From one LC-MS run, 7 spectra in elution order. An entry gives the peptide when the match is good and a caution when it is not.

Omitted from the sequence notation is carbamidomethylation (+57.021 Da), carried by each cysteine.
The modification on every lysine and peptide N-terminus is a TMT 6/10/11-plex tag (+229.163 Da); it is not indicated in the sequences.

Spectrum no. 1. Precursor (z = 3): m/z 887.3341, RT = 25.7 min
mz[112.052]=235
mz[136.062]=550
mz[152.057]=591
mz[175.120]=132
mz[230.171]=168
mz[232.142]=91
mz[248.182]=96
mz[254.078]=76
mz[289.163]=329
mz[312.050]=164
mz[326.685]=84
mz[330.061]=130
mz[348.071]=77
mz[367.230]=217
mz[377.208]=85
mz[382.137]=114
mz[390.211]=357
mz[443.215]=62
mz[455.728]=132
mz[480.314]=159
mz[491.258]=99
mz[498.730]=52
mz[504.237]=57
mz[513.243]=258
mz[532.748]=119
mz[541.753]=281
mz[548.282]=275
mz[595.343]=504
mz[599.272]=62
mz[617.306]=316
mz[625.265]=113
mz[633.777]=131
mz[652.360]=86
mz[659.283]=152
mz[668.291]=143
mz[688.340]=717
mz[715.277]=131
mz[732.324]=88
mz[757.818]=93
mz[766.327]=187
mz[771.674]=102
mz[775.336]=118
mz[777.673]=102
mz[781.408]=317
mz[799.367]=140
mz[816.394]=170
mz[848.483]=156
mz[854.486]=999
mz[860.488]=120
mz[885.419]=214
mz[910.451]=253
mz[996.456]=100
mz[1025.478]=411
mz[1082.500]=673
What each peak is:
175.120 → y1+ +R
232.142 → y2+ +G
289.163 → y3+ +G
390.211 → y4+ +T
491.258 → y5+ +T
548.282 → y6+ +G
715.277 → y7+ +S[Phospho]
367.230 → b1+ +H
480.314 → b2+ +L
595.343 → b3+ +D
652.360 → b4+ +G
326.685 → b4++
781.408 → b5+ +E
910.451 → b6+ +E
455.728 → b6++
1025.478 → b7+ +D
513.243 → b7++
1082.500 → b8+ +G
541.753 → b8++
617.306 → y7-H3PO4+
688.340 → y8-H3PO4+
816.394 → y9-H3PO4+
504.237 → b7-H2O++
532.748 → b8-H2O++
230.171 → tag ion
Candidate: HLDGEEDGSS[Phospho]DQS[Phospho]QAS[Phospho]GTTGGR - 60%; alternatively HLDGEEDGS[Phospho]SDQS[Phospho]QAS[Phospho]GTTGGR - 20%; alternatively HLDGEEDGS[Phospho]S[Phospho]DQSQAS[Phospho]GTTGGR - 15%
Too few site-determining ions to place the modification firmly.

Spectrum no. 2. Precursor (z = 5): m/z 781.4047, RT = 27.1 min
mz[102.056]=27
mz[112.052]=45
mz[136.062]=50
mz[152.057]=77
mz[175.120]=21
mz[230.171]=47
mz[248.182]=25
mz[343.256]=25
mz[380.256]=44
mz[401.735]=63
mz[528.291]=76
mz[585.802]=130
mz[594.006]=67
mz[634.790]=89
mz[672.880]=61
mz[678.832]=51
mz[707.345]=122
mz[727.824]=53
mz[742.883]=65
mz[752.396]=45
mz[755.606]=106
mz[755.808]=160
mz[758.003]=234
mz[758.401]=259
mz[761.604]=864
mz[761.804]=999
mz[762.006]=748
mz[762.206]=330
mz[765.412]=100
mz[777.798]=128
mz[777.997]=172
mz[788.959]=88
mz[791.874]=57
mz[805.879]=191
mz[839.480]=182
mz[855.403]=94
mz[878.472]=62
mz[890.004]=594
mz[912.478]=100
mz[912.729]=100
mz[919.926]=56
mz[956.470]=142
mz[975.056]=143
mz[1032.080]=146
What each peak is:
175.120 → y1+ +R
380.256 → y4++ +QVK
788.959 → y9++
839.480 → y10++ +T
890.004 → y11++ +T
975.056 → y13++ +GI
1032.080 → y14++ +N
878.472 → y20+++
343.256 → b1+ +L
401.735 → b5++
634.790 → b9++
727.824 → b11++ +GE
855.403 → b14++ +GVV
919.926 → b15++ +E
528.291 → b8-H3PO4++
585.802 → b9-H3PO4++
678.832 → b11-H3PO4++
707.345 → b12-H3PO4++
956.470 → b17-H3PO4++
102.056 → imm(E)
230.171 → tag ion
Candidate: LSSERPSS[Phospho]DGEGVVENGITTCNGKEQVKR picked at isotope +2 - 35%; alternatively LSSERPS[Phospho]SDGEGVVENGITTCNGKEQVKR picked at isotope +2 - 35%; alternatively LS[Phospho]SERPSSDGEGVVENGITTCNGKEQVKR picked at isotope +2 - 20%; alternatively LSS[Phospho]ERPSSDGEGVVENGITTCNGKEQVKR picked at isotope +2 - 10%
Too few site-determining ions to place the modification firmly.

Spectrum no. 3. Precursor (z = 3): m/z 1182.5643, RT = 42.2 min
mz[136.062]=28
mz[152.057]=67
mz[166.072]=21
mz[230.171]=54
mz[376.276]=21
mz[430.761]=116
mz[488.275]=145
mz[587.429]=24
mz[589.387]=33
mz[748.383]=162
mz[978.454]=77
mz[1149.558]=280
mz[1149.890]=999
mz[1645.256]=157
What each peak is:
376.276 → y1+ +K
589.387 → y3+ +VN
430.761 → y5++ +RD
488.275 → y6++ +D
748.383 → y10++
978.454 → y14++
587.429 → b1+ +K
230.171 → tag ion
Candidate: KNTFTAWS[Phospho]DEESDYEIDDRDVNK picked at isotope +1 - 35%; alternatively KNT[Phospho]FTAWSDEESDYEIDDRDVNK picked at isotope +1 - 25%; alternatively KNTFT[Phospho]AWSDEESDYEIDDRDVNK picked at isotope +1 - 20%; alternatively KNTFTAWSDEES[Phospho]DYEIDDRDVNK picked at isotope +1 - 5%
Too few site-determining ions to place the modification firmly.

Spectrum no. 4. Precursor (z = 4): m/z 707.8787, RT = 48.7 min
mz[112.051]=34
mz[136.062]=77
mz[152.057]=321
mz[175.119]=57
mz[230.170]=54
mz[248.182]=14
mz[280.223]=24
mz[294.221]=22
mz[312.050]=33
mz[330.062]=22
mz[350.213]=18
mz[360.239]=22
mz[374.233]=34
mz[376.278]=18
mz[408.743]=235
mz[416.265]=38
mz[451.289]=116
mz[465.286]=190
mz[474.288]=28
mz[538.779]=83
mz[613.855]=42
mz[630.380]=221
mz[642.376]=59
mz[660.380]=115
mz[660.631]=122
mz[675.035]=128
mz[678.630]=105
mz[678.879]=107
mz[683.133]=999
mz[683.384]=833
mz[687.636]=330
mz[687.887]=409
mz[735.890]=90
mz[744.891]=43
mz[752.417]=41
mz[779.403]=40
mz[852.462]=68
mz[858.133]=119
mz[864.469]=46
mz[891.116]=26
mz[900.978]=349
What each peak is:
175.119 → y1+ +R
416.265 → y5++
630.380 → y9++
687.887 → y10++ +D
752.417 → y11++ +E
852.462 → y13++ +AE
900.978 → y14++ +P
294.221 → b1++ +K
374.233 → b2++ +C
678.879 → y10-H2O++
408.743 → b3-H3PO4++
465.286 → b4-H3PO4++
613.855 → b7-H3PO4++
735.890 → b9-H3PO4++
779.403 → b10-H3PO4++
683.133 → p-H3PO4++++
230.170 → tag ion
683.384 → p-H3PO4++++ 13C
Candidate: KCS[Phospho]LPAEEDSVLEKLGER picked at isotope +1 - 99%
Chemical formula: C110[13C]12H207N27[15N]3O41PS
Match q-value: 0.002

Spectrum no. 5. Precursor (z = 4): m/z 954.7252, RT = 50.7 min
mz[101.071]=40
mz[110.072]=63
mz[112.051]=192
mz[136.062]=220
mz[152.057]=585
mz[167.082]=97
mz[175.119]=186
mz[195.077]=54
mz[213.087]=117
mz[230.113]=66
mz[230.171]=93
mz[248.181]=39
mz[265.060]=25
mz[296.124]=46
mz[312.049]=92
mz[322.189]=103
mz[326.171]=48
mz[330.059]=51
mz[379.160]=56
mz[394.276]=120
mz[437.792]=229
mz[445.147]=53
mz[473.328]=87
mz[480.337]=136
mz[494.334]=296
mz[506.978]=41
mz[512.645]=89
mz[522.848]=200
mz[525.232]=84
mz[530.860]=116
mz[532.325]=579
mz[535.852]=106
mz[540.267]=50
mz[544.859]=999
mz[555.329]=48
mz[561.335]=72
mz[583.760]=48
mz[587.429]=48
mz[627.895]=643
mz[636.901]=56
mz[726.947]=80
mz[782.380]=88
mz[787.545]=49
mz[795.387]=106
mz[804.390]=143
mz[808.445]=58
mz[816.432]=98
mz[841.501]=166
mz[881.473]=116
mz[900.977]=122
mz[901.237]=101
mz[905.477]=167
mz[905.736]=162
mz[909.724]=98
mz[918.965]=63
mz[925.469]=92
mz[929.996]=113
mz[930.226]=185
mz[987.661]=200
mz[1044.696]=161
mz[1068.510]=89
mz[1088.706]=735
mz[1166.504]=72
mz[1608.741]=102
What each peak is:
175.119 → y1+ +R
322.189 → y2+ +F
532.325 → y4+ +PL
1166.504 → y9+
583.760 → y9++
587.429 → b1+ +K
787.545 → b3+ +TV
394.276 → b3++
437.792 → b4++ +S
987.661 → b5+ +L
494.334 → b5++
1088.706 → b6+ +T
544.859 → b6++
816.432 → y7-H3PO4+
804.390 → y14-H3PO4++
535.852 → b6-H2O++
627.895 → b8-H3PO4++
726.947 → b10-H3PO4++
841.501 → b12-H3PO4++
213.087 → PD internal
230.113 → TQ internal
265.060 → PS[Phospho] internal
326.171 → PDL internal
540.267 → PDLVD internal
101.071 → imm(Q)
110.072 → imm(H)
230.171 → tag ion
Candidate: KTVSLTPS[Phospho]PTTQVETPDLVDHDNTS[Phospho]PLFR picked at isotope +2 - 85%; alternatively KTVSLTPS[Phospho]PTTQVETPDLVDHDNT[Phospho]SPLFR picked at isotope +2 - 5%; alternatively KTVSLTPSPT[Phospho]TQVETPDLVDHDNTS[Phospho]PLFR picked at isotope +2 - 5%
Too few site-determining ions to place the modification firmly.
Chemical formula: C155[13C]8H265N39[15N]2O59P2

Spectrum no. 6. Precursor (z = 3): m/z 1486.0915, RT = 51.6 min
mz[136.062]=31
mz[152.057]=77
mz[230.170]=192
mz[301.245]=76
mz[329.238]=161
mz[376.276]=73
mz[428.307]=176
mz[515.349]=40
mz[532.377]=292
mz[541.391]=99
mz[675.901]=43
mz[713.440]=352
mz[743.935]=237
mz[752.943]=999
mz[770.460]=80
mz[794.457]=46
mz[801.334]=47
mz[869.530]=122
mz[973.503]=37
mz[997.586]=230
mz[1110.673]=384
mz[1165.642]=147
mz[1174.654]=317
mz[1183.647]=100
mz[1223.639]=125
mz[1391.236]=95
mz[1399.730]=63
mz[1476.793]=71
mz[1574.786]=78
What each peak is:
376.276 → y1+ +K
532.377 → y2+ +R
675.901 → y9++
752.943 → y11++ +PG
1223.639 → y20++
329.238 → b1+ +V
428.307 → b2+ +V
541.391 → b3+ +L
713.440 → b5+ +GD
770.460 → b6+ +G
869.530 → b7+ +V
997.586 → b8+ +Q
1110.673 → b9+ +L
515.349 → y2-NH3+
743.935 → y11-H2O++
794.457 → y12-H3PO4++
1174.654 → y20-H3PO4++
301.245 → a1+
230.170 → tag ion
Candidate: VVLGDGVQLPPGDYSTT[Phospho]PGGTLFSTT[Phospho]PGGTRIIYDRK picked at isotope +2 - 50%; alternatively VVLGDGVQLPPGDYS[Phospho]TTPGGTLFSTT[Phospho]PGGTRIIYDRK picked at isotope +2 - 10%; alternatively VVLGDGVQLPPGDY[Phospho]STTPGGTLFSTT[Phospho]PGGTRIIYDRK picked at isotope +2 - 5%; alternatively VVLGDGVQLPPGDYSTT[Phospho]PGGTLFS[Phospho]TTPGGTRIIYDRK picked at isotope +2 - 5%
Too few site-determining ions to place the modification firmly.

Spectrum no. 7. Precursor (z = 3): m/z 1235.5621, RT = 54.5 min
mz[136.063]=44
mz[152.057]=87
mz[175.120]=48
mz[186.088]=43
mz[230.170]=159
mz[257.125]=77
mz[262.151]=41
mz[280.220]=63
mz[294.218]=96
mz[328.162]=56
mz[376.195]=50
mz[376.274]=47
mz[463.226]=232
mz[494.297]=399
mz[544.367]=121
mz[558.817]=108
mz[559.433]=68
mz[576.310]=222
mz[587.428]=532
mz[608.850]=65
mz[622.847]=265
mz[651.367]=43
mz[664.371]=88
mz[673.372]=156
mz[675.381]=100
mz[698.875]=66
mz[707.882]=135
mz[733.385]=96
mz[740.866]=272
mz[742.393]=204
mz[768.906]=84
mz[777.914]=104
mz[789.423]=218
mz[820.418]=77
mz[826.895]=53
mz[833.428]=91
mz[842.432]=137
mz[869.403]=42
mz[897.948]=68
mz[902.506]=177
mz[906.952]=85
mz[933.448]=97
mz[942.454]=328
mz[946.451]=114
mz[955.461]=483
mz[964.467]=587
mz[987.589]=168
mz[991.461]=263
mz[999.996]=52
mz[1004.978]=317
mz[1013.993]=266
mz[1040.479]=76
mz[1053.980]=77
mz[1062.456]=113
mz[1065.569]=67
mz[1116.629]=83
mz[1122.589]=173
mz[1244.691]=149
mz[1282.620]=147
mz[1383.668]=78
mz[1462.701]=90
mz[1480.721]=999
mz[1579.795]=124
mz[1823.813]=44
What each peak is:
175.120 → y1+ +R
262.151 → y2+ +S
376.195 → y3+ +N
463.226 → y4+ +S
576.310 → y5+ +L
675.381 → y6+ +V
789.423 → y7+ +N
902.506 → y8+ +L
1065.569 → y9+ +Y
1122.589 → y10+ +G
1282.620 → y11+ +C
1383.668 → y12+ +T
1480.721 → y13+ +P
740.866 → y13++
1579.795 → y14+ +V
587.428 → b1+ +K
294.218 → b1++
987.589 → b5+
494.297 → b5++
1116.629 → b6+ +E
558.817 → b6++
1244.691 → b7+ +Q
622.847 → b7++
673.372 → b8++ +T
1462.701 → y13-H2O+
664.371 → b8-H2O++
707.882 → b9-H3PO4++
826.895 → b11-H3PO4++
559.433 → a1+
230.170 → tag ion
Candidate: KPSTDEQTS[Phospho]S[Phospho]AEEDVPTCGYLNVLSNSR picked at isotope +2 - 85%; alternatively KPSTDEQT[Phospho]SS[Phospho]AEEDVPTCGYLNVLSNSR picked at isotope +2 - 10%
Too few site-determining ions to place the modification firmly.
Chemical formula: C142[13C]8H244N38[15N]2O62P2S
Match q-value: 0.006

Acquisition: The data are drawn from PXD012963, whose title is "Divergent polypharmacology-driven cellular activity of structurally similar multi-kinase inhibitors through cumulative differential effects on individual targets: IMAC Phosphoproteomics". Sample species: Homo sapiens. Conditions of this sample: strain: NCI-H1155; material: cells; health: lung cancer cell line; dose: 1 µM; time: 3 h; extract: IMAC phosphopeptide enrichment; tmt channels: DMSO vehicle, foretinib, cabozantinib (duplicates each). Digestion was done with trypsin. The measurements were made on Q Exactive.